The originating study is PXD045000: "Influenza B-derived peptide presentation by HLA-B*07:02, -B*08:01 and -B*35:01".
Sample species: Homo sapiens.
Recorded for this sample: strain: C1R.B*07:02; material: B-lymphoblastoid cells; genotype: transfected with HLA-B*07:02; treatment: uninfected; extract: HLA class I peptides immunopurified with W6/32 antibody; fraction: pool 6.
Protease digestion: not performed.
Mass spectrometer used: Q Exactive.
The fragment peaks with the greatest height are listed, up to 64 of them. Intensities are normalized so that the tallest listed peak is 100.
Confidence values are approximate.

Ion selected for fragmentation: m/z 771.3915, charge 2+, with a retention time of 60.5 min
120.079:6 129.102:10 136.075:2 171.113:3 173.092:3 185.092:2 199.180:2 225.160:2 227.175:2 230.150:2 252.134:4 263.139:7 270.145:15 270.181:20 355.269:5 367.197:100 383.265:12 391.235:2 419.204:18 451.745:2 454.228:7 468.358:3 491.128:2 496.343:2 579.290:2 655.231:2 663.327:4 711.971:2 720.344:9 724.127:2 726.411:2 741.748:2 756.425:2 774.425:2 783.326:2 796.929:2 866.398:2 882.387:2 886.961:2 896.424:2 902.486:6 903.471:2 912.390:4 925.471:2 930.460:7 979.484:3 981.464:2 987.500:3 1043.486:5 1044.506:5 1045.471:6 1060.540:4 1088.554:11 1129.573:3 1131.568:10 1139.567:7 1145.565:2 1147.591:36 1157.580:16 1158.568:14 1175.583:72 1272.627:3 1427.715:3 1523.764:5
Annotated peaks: 173.092 (y2 +GP) | 270.145 (y3 +P) | 367.197 (y4 +P) | 454.228 (y5 +S) | 419.204 (b3 +RFD) | 663.327 (b5 +PF) | 720.344 (b6 +G) | 987.500 (b9 +PIG) | 1088.554 (b10 +T) | 1175.583 (b11 +S) | 1272.627 (b12 +P) | 252.134 (y3-18) | 1157.580 (b11-18) | 1158.568 (b11-17) | 579.290 (b11-18(2+)) | 1147.591 (a11) | 171.113 (IG internal) | 185.092 (SP internal) | 120.079 (Imm-F)
Peptide call: RFDPFGPIGTSPPGP (confidence 0.99)
PTMs: none | Calculated monoisotopic mass: 1540.7674 Da | Precursor error: +0.7 ppm | Intensity explained: 65% | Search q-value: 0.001 | Source protein: Proteasome inhibitor PI31 subunit (PSMF1, Q92530) | Protein positions: 242-256 | Organism: Homo sapiens | Neutral mass: 1540.768 Da